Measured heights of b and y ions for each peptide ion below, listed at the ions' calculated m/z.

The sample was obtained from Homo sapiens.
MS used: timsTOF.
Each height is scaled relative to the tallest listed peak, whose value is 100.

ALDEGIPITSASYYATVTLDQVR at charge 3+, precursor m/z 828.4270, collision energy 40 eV
429.1980 100 <b4>
466.2640 73 <y8^2+>
402.2459 73 <y3>
931.5208 65 <y8>
486.2195 63 <b5>
599.3035 51 <b6>
630.3569 49 <y5>
731.4046 41 <y6>
942.9887 36 <y17^2+>
830.4730 17 <y7>
1002.5579 15 <y9>

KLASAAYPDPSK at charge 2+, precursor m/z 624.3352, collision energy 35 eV
331.1976 100 <y3>
543.2773 84 <y5>
705.3930 71 <b7>
917.4727 68 <b9>
935.4469 49 <y9>
802.4457 44 <b8>
313.2234 41 <b3>
1006.4840 39 <y10>
848.4149 34 <y8>
777.3777 32 <y7>
1119.5681 30 <y11>
446.2245 27 <y4>
471.2926 26 <b5>
542.3297 22 <b6>
706.3406 16 <y6>
1101.5575 11 <b11>

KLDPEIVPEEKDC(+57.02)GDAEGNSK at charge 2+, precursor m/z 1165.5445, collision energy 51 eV
795.4611 100 <b7>
696.3926 68 <b6>
777.3373 64 <y8>
937.3680 48 <y9>
1180.4899 42 <y11>

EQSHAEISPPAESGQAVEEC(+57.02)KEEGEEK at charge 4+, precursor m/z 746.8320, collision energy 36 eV
954.9100 100 <y17^2+>
1003.4364 97 <y18^2+>
1266.5154 86 <y10>
462.2195 82 <y4>
482.1994 81 <b4>
882.3952 69 <b8>
720.3046 68 <y6>
848.3996 49 <y7>
682.2791 29 <b6>
795.3632 13 <b7>

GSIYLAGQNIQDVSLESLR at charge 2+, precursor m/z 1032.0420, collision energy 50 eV
790.4094 100 <b8>
904.4523 90 <b9>
704.3937 83 <y6>
1159.6317 69 <y10>
1046.5476 65 <y9>
918.4891 64 <y8>
421.2082 58 <b4>
1145.5950 58 <b11>
504.2776 56 <y4>
803.4622 56 <y7>
1273.6747 54 <y11>
617.3617 50 <y5>
1529.7919 50 <y14>
534.2922 38 <b5>

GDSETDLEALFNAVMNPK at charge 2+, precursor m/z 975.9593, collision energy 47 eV
1031.4528 100 <b10>
718.2890 90 <b7>
1104.5870 73 <y10>
918.3687 59 <b9>
358.2085 54 <y3>

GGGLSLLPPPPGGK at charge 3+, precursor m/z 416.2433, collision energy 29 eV
455.2613 100 <y5>
695.4086 96 <b8>
358.2085 49 <y4>
598.3559 48 <b7>
276.6606 48 <y6^2+>
792.4614 27 <b9>
552.3140 26 <y6>

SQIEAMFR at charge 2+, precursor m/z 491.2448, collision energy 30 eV
524.2650 100 <y4>
766.3916 58 <y6>
322.1874 56 <y2>
660.3021 53 <b6>
653.3076 44 <y5>
216.0979 24 <b2>
453.2278 16 <y3>

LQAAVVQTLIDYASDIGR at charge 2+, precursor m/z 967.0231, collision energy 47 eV
242.1499 100 <b2>
313.1870 80 <b3>
582.3610 76 <b6>
483.2926 71 <b5>
1122.5790 69 <y10>
1351.6852 51 <y12>
811.4672 35 <b8>

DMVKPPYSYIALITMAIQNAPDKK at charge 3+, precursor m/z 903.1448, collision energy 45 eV
633.3154 100 <b11^2+>
608.8214 80 <y11^2+>
541.2548 77 <b9^2+>
1231.1798 77 <y22^2+>
558.3246 61 <y5>
1115.5878 61 <y10>
800.4261 54 <y7>
1117.5981 53 <y20^2+>
1081.5023 51 <b9>
831.4069 50 <b7>
275.2078 47 <y2>
913.5101 45 <y8>
474.2381 42 <b4>
984.5472 42 <y9>
346.1431 40 <b3>
1181.6456 36 <y21^2+>
247.0747 31 <b2>
1216.6354 30 <y11>
487.2875 23 <y4>
918.4390 23 <b8>
597.7968 21 <b10^2+>
1329.7195 19 <y12>

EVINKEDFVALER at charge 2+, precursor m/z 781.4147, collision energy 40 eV
304.1616 100 <y2>
587.3511 95 <y5>
734.4196 90 <y6>
978.4891 74 <y8>
1145.5837 70 <b10>
456.2453 69 <b4>
975.4782 65 <b8>
488.2827 61 <y4>
849.4465 58 <y7>
1220.6270 43 <y10>
713.3828 31 <b6>
1074.5466 30 <b9>
1106.5841 30 <y9>
584.3402 28 <b5>
828.4098 13 <b7>

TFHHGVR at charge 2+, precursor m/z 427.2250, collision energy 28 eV
386.1823 100 <b3>
331.2088 96 <y3>
468.2677 87 <y4>
605.3267 80 <y5>
752.3951 63 <y6>
679.3311 36 <b6>
580.2626 19 <b5>